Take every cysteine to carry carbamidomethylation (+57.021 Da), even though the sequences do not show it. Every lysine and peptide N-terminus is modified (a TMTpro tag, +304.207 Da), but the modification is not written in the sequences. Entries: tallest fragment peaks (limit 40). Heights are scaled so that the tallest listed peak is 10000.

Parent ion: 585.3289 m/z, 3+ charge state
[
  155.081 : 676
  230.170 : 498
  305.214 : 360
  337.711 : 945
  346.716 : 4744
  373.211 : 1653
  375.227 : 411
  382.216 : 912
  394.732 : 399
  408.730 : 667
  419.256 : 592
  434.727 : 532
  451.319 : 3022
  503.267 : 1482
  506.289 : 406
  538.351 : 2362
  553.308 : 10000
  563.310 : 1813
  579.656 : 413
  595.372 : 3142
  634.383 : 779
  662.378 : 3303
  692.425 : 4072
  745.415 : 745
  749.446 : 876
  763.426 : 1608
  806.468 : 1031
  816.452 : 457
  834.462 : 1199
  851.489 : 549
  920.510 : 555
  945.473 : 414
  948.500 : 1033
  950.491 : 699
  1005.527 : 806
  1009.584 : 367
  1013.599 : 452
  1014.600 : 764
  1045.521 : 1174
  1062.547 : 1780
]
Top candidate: NSGVTANGGPGSK
Conf.: confident, 99%
PTMs: only the fixed ones; Chemical formula: C61[13C]14H126N18[15N]4O25; Theoretical neutral mass: 1752.9616 Da; Precursor error: +1.9 ppm; Protein: Rho guanine nucleotide exchange factor TIAM1 (TIAM1, Q13009); Species: Homo sapiens; Observed mass: 1752.965 Da
Matched peaks: 155.081 internal GP; 305.214 whole tag; 337.711 y4-H2O(2+); 346.716 y4(2+); 375.227 y5(2+); 394.732 y6-H2O(2+); 419.256 b1; 451.319 y1; 506.289 b2; 538.351 y2; 563.310 b3; 579.656 parent-NH3(3+); 595.372 y3; 634.383 a4; 662.378 b4; 692.425 y4; 745.415 b5-H2O; 749.446 y5; 763.426 b5; 806.468 y6; 816.452 b6-H2O; 834.462 b6; 920.510 y7; 948.500 b7; 1005.527 b8; 1045.521 b9-NH3; 1062.547 b9

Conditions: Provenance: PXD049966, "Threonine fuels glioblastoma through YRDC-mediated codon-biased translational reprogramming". The sample is from Homo sapiens. Sample details: strain: GSC456; material: glioblastoma stem cells; health: glioblastoma; fraction: 04. Enzymatic digestion was performed using trypsin. Measured on Orbitrap Fusion Lumos (HCD).